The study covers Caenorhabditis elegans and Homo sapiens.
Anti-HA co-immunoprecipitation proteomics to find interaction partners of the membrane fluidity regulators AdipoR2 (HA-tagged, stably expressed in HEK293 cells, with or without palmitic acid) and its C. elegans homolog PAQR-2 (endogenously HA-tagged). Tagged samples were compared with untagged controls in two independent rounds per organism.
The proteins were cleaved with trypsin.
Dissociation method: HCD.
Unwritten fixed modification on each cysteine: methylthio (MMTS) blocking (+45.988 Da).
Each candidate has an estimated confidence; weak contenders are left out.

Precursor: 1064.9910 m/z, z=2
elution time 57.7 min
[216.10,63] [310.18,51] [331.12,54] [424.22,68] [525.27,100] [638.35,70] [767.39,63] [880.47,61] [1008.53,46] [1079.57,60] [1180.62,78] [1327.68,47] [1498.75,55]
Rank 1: TNDEGNGNFTAQLELTNYK (0.99)
Mods: none; Formula: C90H137N25O35; Error: -1.6 ppm; Bond coverage: 13 of 18; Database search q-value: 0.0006; From protein: Disorganized muscle protein 1 (dim-1, Q18066); Stretches of unproven order: T1-N2, E4-N6, G7-N8, Y18-K19
Fragment matches: 525.27 y4, 1180.62 y10, 638.35 y5, 424.22 y3, 216.10 b2, 767.39 y6, 880.47 y7, 1079.57 y9, 1498.75 y13, 331.12 b3, 310.18 y2, 1327.68 y11, 1008.53 y8